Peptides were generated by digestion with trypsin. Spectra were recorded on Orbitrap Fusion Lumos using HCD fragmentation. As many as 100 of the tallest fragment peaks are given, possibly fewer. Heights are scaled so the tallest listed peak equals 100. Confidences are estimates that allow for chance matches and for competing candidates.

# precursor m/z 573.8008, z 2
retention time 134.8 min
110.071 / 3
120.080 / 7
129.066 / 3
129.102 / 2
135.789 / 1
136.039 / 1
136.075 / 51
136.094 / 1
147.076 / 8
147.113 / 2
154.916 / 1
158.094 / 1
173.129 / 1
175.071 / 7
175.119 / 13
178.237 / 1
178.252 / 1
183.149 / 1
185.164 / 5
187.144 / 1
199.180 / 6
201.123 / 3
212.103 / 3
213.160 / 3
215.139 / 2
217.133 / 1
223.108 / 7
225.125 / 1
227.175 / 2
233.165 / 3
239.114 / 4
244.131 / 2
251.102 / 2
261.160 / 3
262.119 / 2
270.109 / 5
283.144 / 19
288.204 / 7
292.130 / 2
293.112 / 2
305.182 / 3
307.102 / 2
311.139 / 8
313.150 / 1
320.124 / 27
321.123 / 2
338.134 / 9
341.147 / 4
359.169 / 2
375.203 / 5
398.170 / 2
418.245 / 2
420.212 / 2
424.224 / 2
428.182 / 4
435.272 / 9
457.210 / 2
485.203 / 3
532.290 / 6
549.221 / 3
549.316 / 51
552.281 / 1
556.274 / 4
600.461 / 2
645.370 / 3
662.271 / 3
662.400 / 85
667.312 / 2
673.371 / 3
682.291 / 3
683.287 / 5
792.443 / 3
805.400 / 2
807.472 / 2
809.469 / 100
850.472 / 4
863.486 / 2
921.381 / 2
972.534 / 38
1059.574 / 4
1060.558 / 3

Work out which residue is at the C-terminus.
R = arginine.

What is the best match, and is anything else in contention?
SSYFLNFIR
Estimated confidence: 99%

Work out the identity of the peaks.
120.080: F immonium | 136.075: Y immonium | 147.076: a2 | 158.094: y1-NH3 | 175.071: b2 | 175.119: y1 | 223.108: int(SY-CO) | 233.165: int(FL-CO) | 251.102: int(SY) | 261.160: int(FL) | 262.119: int(NF) | 283.144: int(YF-CO) | 288.204: y2 | 311.139: int(YF) | 320.124: b3-H2O | 338.134: b3 | 375.203: int(FLN) | 398.170: int(SYF) | 418.245: y3-NH3 | 424.224: int(YFL) | 435.272: y3 | 457.210: a4 | 485.203: b4 | 532.290: y4-NH3 | 549.316: y4 | 645.370: y5-NH3 | 662.400: y5 | 792.443: y6-NH3 | 809.469: y6 | 972.534: y7 | 1059.574: y8

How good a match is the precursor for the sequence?
Calculated m/z 573.8007 implies an error of +0.1 ppm.

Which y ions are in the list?
y1, y2, y3, y4, y5, y6, y7 and y8.